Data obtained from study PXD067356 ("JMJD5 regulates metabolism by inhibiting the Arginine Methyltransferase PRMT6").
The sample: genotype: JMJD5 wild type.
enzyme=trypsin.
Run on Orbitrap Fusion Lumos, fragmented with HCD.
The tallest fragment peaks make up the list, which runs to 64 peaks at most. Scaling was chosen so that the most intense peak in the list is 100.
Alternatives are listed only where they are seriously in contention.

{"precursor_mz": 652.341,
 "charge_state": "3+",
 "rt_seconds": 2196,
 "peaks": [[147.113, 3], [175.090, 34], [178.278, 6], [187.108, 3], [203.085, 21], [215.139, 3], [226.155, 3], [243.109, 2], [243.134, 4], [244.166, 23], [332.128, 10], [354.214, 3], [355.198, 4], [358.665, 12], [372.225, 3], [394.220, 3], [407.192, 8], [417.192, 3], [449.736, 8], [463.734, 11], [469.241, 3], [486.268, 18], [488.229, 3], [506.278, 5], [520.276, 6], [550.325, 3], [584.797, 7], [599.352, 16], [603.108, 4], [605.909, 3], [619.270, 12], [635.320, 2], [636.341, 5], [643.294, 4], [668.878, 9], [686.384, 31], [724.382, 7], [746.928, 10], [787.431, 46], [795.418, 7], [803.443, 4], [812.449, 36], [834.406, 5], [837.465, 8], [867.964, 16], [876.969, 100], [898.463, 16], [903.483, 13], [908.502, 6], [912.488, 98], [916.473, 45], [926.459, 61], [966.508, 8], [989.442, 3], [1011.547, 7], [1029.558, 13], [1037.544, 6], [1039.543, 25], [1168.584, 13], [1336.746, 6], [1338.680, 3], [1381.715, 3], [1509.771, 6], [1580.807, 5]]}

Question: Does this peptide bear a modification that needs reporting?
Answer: Nope.

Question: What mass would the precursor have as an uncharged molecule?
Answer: Multiplying (m/z − 1.00728) by 3 gives a neutral mass of 1954.001 Da.

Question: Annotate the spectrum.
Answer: 147.113 (y1) | 175.090 (a2) | 203.085 (b2) | 215.139 (IE-CO internal) | 226.155 (y2-H2O) | 243.109 (NQ internal) | 243.134 (IE internal) | 244.166 (y2) | 332.128 (b3) | 354.214 (y3-H2O) | 355.198 (y3-NH3) | 358.665 (b6^2) | 372.225 (y3) | 394.220 (y7^2) | 407.192 (b7^2) | 417.192 (EMR internal) | 449.736 (y8-H2O^2) | 463.734 (b8^2) | 469.241 (y4-NH3) | 486.268 (y4) | 488.229 (AEMR internal) | 506.278 (y9-H2O^2) | 520.276 (b9^2) | 550.325 (PPLIE internal) | 584.797 (b10^2) | 599.352 (y5) | 619.270 (b5) | 635.320 (b11^2) | 668.878 (y12^2) | 686.384 (y6) | 746.928 (y13^2) | 787.431 (y7) | 803.443 (y14-H2O^2) | 812.449 (y14^2) | 867.964 (y15-H2O^2) | 876.969 (y15^2) | 898.463 (y8-H2O) | 903.483 (y16-H2O^2) | 912.488 (y16^2) | 916.473 (y8) | 926.459 (b8) | 1011.547 (y9-H2O) | 1029.558 (y9) | 1039.543 (b9) | 1168.584 (b10) | 1336.746 (y12)

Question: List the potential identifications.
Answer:
1. MAEMRPPLIETSINQPK, 0.99

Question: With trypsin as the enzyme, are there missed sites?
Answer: Zero missed sites.

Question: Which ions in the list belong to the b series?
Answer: b2, b3, b5, b6, b7, b8, b9, b10 and b11.

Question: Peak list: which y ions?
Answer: y1, y2, y3, y4, y5, y6, y7, y8, y9, y12, y13, y14, y15 and y16.

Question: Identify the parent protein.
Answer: Erbin (ERBIN, Q96RT1, Homo sapiens), residues 609 to 625.